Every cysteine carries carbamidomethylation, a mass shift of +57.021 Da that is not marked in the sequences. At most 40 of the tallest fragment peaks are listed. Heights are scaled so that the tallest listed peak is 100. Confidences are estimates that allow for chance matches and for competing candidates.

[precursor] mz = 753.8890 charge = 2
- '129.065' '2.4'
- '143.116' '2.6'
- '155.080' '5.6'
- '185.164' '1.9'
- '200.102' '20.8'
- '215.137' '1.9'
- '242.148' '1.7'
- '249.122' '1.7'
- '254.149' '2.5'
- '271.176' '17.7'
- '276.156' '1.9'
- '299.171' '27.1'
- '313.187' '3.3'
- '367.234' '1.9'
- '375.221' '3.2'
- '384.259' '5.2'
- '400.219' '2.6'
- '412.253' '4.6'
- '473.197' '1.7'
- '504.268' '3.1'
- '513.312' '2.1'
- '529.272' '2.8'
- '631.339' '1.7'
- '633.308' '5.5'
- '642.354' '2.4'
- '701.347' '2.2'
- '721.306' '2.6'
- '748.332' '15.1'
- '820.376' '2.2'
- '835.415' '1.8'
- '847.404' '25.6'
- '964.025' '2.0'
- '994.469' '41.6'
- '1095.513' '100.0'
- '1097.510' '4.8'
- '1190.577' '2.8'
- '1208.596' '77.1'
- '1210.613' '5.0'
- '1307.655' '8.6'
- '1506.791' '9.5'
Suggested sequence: GAAVITFVDEEVEK (very high)
PTMs: none
Elemental formula: C67H107N15O24
Precursor mass error: +1.4 ppm
Bonds covered: 11 of 13
Source protein: GM14617p (Mccc1, Q9V9T5)
Position in protein: 685-698
Taxon: Drosophila melanogaster
Precursor neutral mass: 1505.763 Da
Order not fixed by the main ion series: G1-A2, E13-K14
Labelled peaks: y9+ = 1095.51, y10+ = 1208.60, y8+ = 994.47, b4+ = 299.17, y7+ = 847.40, b3+ = 200.10, a4+ = 271.18, y6+ = 748.33, y11+ = 1307.66, y5+ = 633.31, a5+ = 384.26, b5+ = 412.25, y3+ = 375.22, y4+ = 504.27, y10-H2O+ = 1190.58, b2+ = 129.07, b7-H2O+ = 642.35, y2+ = 276.16, internal IT = 215.14, internal AAV = 242.15, internal TF = 249.12

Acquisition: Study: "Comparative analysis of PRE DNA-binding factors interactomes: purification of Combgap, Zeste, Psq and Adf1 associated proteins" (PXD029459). In terms of species, the sample is from Drosophila melanogaster. Sample details: strain: S2 cells; material: nuclear extract; extract: immunoprecipitation eluate. Protease used: trypsin. Spectra were acquired on Orbitrap Fusion Lumos.